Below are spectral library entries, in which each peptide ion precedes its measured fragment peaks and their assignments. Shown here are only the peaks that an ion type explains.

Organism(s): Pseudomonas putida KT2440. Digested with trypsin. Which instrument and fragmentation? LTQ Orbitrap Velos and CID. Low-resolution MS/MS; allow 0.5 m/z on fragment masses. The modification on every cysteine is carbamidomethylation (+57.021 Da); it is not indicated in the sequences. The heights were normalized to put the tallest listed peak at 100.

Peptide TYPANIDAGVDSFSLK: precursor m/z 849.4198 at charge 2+
{1433.7, 3} "y14";
{1265.6, 3} "y12";
{1151.5, 3} "y11";
{1039.4, 7} "y10 M+1";
{1038.4, 15} "y10";
{924.5, 2} "y9 M+1";
{923.4, 7} "y9";
{853.5, 3} "y8 M+1";
{852.4, 5} "y8";
{795.4, 2} "y7";
{717.6, 100} "y14 2+";
{697.5, 1} "y6 M+1";
{696.3, 4} "y6";
{581.3, 3} "y5"
How sure: almost certain